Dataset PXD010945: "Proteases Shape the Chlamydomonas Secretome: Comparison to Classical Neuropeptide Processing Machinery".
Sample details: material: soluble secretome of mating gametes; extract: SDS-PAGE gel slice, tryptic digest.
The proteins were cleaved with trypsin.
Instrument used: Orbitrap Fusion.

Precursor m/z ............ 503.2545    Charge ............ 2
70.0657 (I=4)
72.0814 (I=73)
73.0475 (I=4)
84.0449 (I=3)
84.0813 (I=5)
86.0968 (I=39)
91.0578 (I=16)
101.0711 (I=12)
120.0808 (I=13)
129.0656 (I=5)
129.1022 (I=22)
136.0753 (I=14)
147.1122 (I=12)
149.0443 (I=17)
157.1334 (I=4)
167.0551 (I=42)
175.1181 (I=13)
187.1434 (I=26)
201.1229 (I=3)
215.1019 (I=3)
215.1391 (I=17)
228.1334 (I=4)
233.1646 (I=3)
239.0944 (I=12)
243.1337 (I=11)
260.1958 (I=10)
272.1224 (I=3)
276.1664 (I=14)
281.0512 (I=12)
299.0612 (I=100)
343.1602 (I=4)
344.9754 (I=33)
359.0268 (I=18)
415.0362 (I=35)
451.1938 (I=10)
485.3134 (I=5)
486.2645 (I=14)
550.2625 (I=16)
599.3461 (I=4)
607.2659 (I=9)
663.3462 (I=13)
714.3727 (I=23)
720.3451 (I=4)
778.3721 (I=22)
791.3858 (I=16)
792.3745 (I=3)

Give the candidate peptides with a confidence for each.
AGVDLVM[+15.9949]ER (very high)

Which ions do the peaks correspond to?
72.0814 [imm. V] | 84.0449 [imm. E-H2O] | 86.0968 [imm. L/I] | 101.0711 [a2] | 129.0656 [b2] | 175.1181 [y1] | 228.1334 [b3] | 272.1224 [GVD internal] | 343.1602 [b4] | 451.1938 [y3] | 486.2645 [y4-CH4SO] | 550.2625 [y4] | 599.3461 [y5-CH4SO] | 663.3462 [y5] | 714.3727 [y6-CH4SO] | 778.3721 [y6]